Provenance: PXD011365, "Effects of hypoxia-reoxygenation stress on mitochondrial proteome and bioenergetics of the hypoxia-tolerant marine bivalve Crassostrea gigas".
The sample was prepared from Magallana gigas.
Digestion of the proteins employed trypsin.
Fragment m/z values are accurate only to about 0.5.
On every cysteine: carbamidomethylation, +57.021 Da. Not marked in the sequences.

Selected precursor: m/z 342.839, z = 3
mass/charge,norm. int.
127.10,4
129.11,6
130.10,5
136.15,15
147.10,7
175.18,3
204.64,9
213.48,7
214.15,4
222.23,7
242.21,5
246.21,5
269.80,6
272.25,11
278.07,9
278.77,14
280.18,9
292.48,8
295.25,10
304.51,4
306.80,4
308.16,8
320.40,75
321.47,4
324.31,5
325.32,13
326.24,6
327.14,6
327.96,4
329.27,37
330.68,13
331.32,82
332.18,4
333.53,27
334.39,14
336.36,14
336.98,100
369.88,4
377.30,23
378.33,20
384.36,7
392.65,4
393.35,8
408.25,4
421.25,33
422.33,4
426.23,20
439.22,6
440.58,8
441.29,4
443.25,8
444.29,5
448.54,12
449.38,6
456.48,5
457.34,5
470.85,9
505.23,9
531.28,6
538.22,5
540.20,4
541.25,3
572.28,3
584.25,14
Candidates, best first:
#1 KYEYNGPR (confident, 99%)
Calculated mass: 1025.4930 Da
Intensity explained: 28%
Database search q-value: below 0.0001
What each peak is: 136.15 Y immonium | 175.18 y1 | 272.25 y2 | 329.27 y3 | 336.98 precursor-H2O+++ | 421.25 b3 | 422.33 b3 13C | 443.25 y4 | 584.25 b4